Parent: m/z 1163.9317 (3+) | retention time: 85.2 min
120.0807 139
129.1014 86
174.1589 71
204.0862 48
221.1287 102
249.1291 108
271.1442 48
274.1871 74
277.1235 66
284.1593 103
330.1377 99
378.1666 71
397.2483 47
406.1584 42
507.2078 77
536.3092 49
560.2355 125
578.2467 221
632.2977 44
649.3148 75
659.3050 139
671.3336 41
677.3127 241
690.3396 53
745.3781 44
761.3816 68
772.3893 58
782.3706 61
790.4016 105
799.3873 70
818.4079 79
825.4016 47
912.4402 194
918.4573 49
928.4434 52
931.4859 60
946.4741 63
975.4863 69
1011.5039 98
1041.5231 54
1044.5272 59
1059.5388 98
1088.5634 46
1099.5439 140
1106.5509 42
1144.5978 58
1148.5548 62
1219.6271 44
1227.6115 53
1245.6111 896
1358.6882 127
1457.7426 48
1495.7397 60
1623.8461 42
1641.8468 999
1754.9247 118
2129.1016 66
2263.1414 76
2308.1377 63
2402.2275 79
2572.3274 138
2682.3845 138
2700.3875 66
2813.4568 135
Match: TFEEAVIQGLASDGGLFIPSVIPHVSSSDLFEK (prob. 99%)
Calculated monoisotopic mass: 3488.7715 Da; Bonds covered: 19 of 32; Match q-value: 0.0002
Peak assignments: y15 (1641.8468) | y11 (1245.6111) | b6 (677.3127) | b5 (578.2467) | y8 (912.4402) | b6-H2O (659.3050) | imm F (120.0807) | y25 (2572.3274) | y26-H2O (2682.3845) | y27 (2813.4568) | y12 (1358.6882) | b5-H2O (560.2355) | y16 (1754.9247) | b7 (790.4016) | internal-PSV (284.1593) | a2 (221.1287) | y9 (1011.5039) | y1-H2O (129.1014) | y23 (2402.2275) | b4 (507.2078) | a6 (649.3148) | b3 (378.1666) | b9 (975.4863) | y26 (2700.3875) | y20 (2129.1016) | y10 (1148.5548) | b7-H2O (772.3893) | y11-H2O (1227.6115) | b8 (918.4573) | y4 (536.3092) | y13 (1457.7426) | y7 (825.4016) | b10 (1088.5634) | internal-FEE (406.1584) | y15-H2O (1623.8461) | y12-NH3++ (671.3336)

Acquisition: Protease used: trypsin.